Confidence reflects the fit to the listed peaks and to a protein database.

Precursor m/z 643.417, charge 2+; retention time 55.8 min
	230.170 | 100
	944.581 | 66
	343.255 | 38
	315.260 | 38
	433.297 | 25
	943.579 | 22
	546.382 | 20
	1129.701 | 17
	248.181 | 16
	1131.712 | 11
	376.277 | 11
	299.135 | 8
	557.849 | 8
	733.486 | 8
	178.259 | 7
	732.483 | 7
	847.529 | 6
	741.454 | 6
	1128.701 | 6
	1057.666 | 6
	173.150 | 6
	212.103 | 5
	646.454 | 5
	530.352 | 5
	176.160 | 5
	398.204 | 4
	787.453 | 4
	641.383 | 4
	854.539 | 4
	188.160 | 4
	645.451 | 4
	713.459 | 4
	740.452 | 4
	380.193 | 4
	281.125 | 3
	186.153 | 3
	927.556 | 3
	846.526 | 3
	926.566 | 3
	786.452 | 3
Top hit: (tmt)-LPNSVLGK(tmt) (confidence 99%)
Monoisotopic mass: 1284.8171 Da; Cleavages seen: 7 of 7; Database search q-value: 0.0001
Fragment assignments: 230.170: cleaved tag; 281.125: int(PNS-H2O); 299.135: int(PNS); 315.260: a1+; 343.255: b1+; 376.277: y1+; 398.204: int(PNSV); 433.297: y2+; 546.382: y3+; 641.383: b4+; 645.451: y4+; 732.483: y5+; 740.452: b5+; 846.526: y6+; 943.579: y7+

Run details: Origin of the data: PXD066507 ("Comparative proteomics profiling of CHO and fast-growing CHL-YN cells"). The sample was obtained from Cricetulus griseus. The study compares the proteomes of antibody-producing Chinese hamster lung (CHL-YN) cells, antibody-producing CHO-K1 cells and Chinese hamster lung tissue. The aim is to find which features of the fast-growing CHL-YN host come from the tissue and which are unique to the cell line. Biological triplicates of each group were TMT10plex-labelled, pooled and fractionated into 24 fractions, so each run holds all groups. Recorded for this sample: tmt channels: CHO-K1-IgG cells, CHL-YN-IgG cells, lung tissue (triplicates); fraction: 24. Peptides were generated by digestion with trypsin. The instrument was Orbitrap Fusion Lumos, and the fragmentation method was HCD.